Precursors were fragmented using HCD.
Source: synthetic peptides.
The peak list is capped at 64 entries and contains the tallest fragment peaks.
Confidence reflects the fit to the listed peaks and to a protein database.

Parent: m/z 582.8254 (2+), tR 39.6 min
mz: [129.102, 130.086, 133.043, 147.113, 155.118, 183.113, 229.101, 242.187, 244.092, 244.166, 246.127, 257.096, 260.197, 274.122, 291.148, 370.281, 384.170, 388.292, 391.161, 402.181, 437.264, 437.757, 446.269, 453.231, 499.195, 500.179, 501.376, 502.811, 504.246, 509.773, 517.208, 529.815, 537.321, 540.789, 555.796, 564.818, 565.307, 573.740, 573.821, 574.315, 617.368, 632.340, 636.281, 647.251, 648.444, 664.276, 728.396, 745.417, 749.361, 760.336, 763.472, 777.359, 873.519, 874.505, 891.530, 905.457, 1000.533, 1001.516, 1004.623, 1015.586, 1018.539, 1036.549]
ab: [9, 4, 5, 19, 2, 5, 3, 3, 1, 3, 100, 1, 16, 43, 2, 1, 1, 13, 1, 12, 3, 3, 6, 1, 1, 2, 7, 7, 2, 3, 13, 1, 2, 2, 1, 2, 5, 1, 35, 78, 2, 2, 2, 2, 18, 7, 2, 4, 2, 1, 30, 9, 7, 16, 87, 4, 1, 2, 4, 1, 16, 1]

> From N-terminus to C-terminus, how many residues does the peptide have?
Its length is 9 residues.

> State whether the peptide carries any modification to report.
Modified: yes (carbamidomethylation on C1).

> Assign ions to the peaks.
147.113  y(1) +K
260.197  y(2) +I
388.292  y(3) +K
501.376  y(4) +L
648.444  y(5) +F
763.472  y(6) +D
891.530  y(7) +Q
446.269  y(7)^2+
1004.623  y(8) +I
502.811  y(8)^2+
274.122  b(2) +C[+57.0215]I
402.181  b(3) +Q
517.208  b(4) +D
664.276  b(5) +F
777.359  b(6) +L
905.457  b(7) +K
453.231  b(7)^2+
1018.539  b(8) +I
509.773  b(8)^2+
129.102  y(1)-H2O
130.086  y(1)-NH3
242.187  y(2)-H2O
370.281  y(3)-H2O
873.519  y(7)-H2O
874.505  y(7)-NH3
437.264  y(7)-H2O^2+
437.757  y(7)-NH3^2+
384.170  b(3)-H2O
499.195  b(4)-H2O
500.179  b(4)-NH3
647.251  b(5)-NH3
760.336  b(6)-NH3
1000.533  b(8)-H2O
1001.516  b(8)-NH3
133.043  a(1)
246.127  a(2)
636.281  a(5)
749.361  a(6)
573.821  precursor-H2O^2+
574.315  precursor-NH3^2+
244.092  internal QD
391.161  internal QDF
504.246  internal IQDF

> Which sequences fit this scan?
C[+57.0215]IQDFLKIK [99%]